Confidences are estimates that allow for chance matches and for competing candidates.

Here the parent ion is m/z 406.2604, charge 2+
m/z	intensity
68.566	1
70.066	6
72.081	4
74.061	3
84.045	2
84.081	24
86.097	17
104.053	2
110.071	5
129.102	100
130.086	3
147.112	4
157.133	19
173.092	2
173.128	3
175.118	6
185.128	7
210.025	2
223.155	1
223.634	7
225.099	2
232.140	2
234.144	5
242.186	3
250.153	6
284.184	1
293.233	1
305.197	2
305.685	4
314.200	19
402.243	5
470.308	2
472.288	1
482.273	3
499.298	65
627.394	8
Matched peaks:
175.118: y1 +R
232.140: y2 +G
402.243: y4 +GL
499.298: y5 +P
250.153: y5++
627.394: y6 +K
314.200: y6++
185.128: b2 +AI
482.273: y5-NH3
305.685: y6-NH3++
157.133: a2
242.186: IK internal
70.066: immonium P
84.081: immonium K-NH3
86.097: immonium L/I
Likeliest peptide: AIKPGLGR - high, 99%
Molecular formula: C36H66N12O9 | Share of listed intensity explained: 56% | Bond coverage: 5 of 7 | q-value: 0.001 | Protein's organism: Drosophila melanogaster | Precursor neutral mass: 810.506 Da

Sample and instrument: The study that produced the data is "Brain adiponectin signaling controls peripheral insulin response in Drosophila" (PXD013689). The specimen is from Drosophila melanogaster. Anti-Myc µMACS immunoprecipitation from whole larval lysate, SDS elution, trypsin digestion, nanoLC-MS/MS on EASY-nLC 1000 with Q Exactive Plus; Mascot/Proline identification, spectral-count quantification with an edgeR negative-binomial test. Conditions of this sample: material: whole larvae lysate; extract: anti-Myc immunoprecipitation. Proteins were cut into peptides with trypsin.